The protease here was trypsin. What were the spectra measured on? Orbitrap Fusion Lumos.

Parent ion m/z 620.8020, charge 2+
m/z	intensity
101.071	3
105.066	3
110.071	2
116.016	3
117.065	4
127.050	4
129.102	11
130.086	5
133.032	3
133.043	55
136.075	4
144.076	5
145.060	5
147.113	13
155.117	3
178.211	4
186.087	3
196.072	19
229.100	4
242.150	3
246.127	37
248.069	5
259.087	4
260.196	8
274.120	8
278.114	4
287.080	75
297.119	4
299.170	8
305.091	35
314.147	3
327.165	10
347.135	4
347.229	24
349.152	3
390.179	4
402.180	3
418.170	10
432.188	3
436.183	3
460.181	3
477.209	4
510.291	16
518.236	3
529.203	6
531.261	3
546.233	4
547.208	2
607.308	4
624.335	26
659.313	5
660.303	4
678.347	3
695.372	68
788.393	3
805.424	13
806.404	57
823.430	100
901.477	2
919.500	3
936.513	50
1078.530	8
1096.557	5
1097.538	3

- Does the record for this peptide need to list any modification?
  Yes, list carbamidomethylation on C3.

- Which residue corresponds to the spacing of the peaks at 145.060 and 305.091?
  It works out to 160.031, which fits cysteine (C) with carbamidomethylation (residue mass 160.031).

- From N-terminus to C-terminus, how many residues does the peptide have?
  11 residues long.

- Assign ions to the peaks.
  147.113 (y1 +K); 260.196 (y2 +L); 347.229 (y3 +S); 510.291 (y4 +Y); 624.335 (y5 +N); 695.372 (y6 +A); 823.430 (y7 +Q); 936.513 (y8 +I); 145.060 (b2 +GS); 305.091 (b3 +C(+57.02)); 546.233 (b5 +IQ); 129.102 (y1-H2O); 130.086 (y1-NH3); 607.308 (y5-NH3); 678.347 (y6-NH3); 805.424 (y7-H2O); 806.404 (y7-NH3); 1078.530 (y9-H2O); 127.050 (b2-H2O); 287.080 (b3-H2O); 529.203 (b5-NH3); 117.065 (a2); 518.236 (a5); 186.087 (int. AN); 242.150 (int. IQ); 246.127 (int. C(+57.02)I-CO); 248.069 (int. SC(+57.02)); 274.120 (int. C(+57.02)I); 278.114 (int. NY); 314.147 (int. QAN); 349.152 (int. ANY); 402.180 (int. C(+57.02)IQ); 436.183 (int. ANYS); 477.209 (int. QANY); 101.071 (imm(Q)); 133.043 (imm(C(cam))); 136.075 (imm(Y))

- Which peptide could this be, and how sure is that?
  GSC(+57.02)IQANYSLK (99%)